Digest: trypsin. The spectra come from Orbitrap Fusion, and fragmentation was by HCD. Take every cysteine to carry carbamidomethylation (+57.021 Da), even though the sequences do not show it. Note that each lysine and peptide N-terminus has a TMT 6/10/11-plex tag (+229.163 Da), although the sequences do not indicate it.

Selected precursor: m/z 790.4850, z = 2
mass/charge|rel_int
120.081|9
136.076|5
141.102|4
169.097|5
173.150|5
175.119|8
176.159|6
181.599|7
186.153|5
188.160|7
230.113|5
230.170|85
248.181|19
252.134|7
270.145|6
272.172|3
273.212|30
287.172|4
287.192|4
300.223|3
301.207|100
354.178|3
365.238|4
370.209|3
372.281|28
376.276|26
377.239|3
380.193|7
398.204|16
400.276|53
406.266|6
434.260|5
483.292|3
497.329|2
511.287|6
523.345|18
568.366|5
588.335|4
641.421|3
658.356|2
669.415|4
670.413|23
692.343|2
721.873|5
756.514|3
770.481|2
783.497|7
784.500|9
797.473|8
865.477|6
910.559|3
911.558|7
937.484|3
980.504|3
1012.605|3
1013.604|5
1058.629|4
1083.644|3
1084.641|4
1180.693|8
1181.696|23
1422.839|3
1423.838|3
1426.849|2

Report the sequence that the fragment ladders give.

Given a precursor m/z of 790.4850 and a charge of 2+, the neutral mass equals 1578.955 Da.

The y ladder begins at 19.018 (water plus a proton) and is read from the C-terminus:
y1 376.276: +357.258 = K(+229.16)
y2 523.345: +147.069 = F
y3 670.413: +147.068 = F
y4 783.497: +113.084 = L/I
y5 911.558: +128.061 = Q
y6 1012.605: +101.047 = T
y7 1083.644: +71.039 = A
y8 1180.693: +97.049 = P
From the final y ion to the full peptide (MH+): 399.27 = tentatively A + V, or G + L/I, after taking off the terminal +229.16, order unknown

b series from the N-terminal end, starting value H+ (1.007):
b1 301.207: +300.200 = A with the terminal +229.16
b2 400.276: +99.069 = V
b3 497.329: +97.053 = P
b4 568.366: +71.037 = A
b5 669.415: +101.049 = T
b6 797.473: +128.058 = Q
b7 910.559: +113.086 = L/I
Whole peptide (MH+, less water) minus the last b ion: 651.39 = unidentified residues

The match is AVPATQIFFK (calculated mass 1578.954 Da). Note that the steps do not separate L from I.

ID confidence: 0.99
Identified fragments: 120.081 imm. F, 141.102 internal PA-CO, 169.097 internal PA, 230.113 internal TQ, 230.170 tag ion, 252.134 internal PAT-H2O, 270.145 internal PAT, 273.212 a1+, 301.207 b1+, 372.281 a2+, 376.276 y1+, 398.204 internal PATQ, 400.276 b2+, 497.329 b3+, 511.287 internal PATQI, 523.345 y2+, 568.366 b4+, 641.421 a5+, 658.356 internal PATQIF, 669.415 b5+, 670.413 y3+, 783.497 y4+, 797.473 b6+, 910.559 b7+, 911.558 y5+, 1012.605 y6+, 1083.644 y7+, 1084.641 y7+ M+1, 1180.693 y8+